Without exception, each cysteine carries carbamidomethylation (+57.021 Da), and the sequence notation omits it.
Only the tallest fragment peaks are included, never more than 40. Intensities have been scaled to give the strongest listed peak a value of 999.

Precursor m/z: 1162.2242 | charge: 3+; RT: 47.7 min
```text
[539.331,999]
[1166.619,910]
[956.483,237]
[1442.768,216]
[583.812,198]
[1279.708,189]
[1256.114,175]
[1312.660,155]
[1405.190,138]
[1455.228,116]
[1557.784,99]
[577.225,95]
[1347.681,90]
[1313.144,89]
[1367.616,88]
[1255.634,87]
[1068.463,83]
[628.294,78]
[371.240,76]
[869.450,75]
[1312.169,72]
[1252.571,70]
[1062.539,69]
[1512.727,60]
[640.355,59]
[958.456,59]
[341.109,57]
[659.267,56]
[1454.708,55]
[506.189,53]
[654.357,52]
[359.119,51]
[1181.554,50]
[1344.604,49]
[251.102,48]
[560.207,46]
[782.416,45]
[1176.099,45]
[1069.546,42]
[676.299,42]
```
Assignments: int END-H2O (341.109) | int END (359.119) | y3 (371.240) | int FEND (506.189) | y5 (539.331) | b5-NH3 (560.207) | b5 (577.225) | y11++ (583.812) | int PLSSQD (628.294) | y12++ (640.355) | y6 (654.357) | b6-NH3 (659.267) | b6 (676.299) | y7 (782.416) | y8 (869.450) | y9 (956.483) | y11 (1166.619) | y12 (1279.708) | y22++ (1312.169) | y22++ isotope (1312.660) | b12-H2O (1344.604) | y23++ (1347.681) | y24++ (1405.190) | y13 (1442.768) | y25++ (1454.708) | y14 (1557.784)
Assignment: AFENDVDALCNLRDFFN(deam)YLPLSSQDPAPVR
P(correct): 80%
Other possibilities: AFENDVDALCN(deam)LRDFFNYLPLSSQDPAPVR (15%)
These differ only in where the modification sits.
Protein: Propionyl-CoA carboxylase beta chain, mitochondrial (PCCB, P05166)
Position in protein: 260-289
Species: Homo sapiens
Observed mass: 3483.651 Da

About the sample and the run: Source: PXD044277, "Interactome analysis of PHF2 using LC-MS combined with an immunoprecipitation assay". The biological source of the sample is Homo sapiens. The enzyme used for digestion was trypsin. The instrument in this experiment was Q Exactive; ions were fragmented by HCD.